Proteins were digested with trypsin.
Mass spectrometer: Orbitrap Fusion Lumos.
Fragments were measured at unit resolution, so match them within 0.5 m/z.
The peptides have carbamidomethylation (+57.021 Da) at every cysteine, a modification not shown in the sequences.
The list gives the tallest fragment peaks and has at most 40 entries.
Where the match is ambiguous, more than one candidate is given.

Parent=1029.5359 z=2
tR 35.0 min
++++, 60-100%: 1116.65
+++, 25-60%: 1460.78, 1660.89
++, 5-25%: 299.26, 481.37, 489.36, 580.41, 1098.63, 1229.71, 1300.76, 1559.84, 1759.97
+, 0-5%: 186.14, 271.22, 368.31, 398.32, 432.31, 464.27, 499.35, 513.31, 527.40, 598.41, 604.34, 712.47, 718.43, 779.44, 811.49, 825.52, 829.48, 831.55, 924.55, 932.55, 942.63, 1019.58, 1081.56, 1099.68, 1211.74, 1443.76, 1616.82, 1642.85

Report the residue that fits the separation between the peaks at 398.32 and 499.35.
A difference of 101.03 is observed; it matches threonine (T), residue mass 101.05.

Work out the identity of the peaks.
ion	m/z
y4	432.31
y5 +G	489.36
y6 +D	604.34
y7 +N	718.43
y8 +L	831.55
y9 +T	932.55
y10 +S	1019.58
y11 +P	1116.65
y12 +L	1229.71
y13 +A	1300.76
y14 +C	1460.78
y15 +V	1559.84
y16 +T	1660.89
y17 +V	1759.97
b2 +NA	186.14
b3 +L	299.26
b4 +V	398.32
b5 +T	499.35
b6 +V	598.41
b8 +CA	829.48
b9 +L	942.63
y12-H2O	1211.74
y14-NH3	1443.76
y16-H2O	1642.85
b5-H2O	481.37
b6-H2O	580.41
b8-H2O	811.49
b9-H2O	924.55
a3	271.22

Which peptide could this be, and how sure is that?
NALVTVCALPSTLNDGAVSR
Confidence: 99%